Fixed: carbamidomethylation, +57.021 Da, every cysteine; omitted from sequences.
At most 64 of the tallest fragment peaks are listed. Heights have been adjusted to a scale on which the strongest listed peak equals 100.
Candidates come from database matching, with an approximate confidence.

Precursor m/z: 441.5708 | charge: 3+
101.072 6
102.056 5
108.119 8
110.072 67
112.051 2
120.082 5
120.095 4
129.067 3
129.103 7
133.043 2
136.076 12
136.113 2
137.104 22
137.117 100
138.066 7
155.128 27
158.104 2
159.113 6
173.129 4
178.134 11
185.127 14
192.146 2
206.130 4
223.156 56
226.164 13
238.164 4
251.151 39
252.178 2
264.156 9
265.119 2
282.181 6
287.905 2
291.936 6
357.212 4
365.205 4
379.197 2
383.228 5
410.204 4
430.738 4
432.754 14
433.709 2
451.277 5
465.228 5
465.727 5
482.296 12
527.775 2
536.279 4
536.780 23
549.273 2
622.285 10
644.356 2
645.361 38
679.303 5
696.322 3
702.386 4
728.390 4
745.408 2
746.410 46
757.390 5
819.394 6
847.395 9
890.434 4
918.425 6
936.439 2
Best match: HLPDR(+10)QDGPAAK(+8) 99%
Calculated mass: 1321.6858 Da | Precursor error: +3.6 ppm | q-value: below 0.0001 | Source protein: G-patch domain and KOW motifs-containing protein (GPKOW, Q92917) | Location: 335-346 | Neutral mass: 1321.691 Da
Ion assignments: 101.072: imm Q, 110.072: imm H, 137.117: y1-H2O, 155.128: y1, 223.156: a2, 226.164: y2, 251.151: b2, 379.197: int. PDR(+10), 410.204: int. DR(+10)Q, 430.738: y8^2, 451.277: y5, 465.228: b8^2, 465.727: b8^2 isotope, 527.775: y10-H2O^2, 536.780: y10^2, 549.273: b10^2, 622.285: int. PDR(+10)QD, 679.303: int. PDR(+10)QDG

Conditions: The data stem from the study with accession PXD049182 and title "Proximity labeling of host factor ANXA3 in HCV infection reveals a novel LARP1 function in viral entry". Peptides were produced with trypsin as the protease. Fragment spectra were generated by HCD and measured on Q Exactive.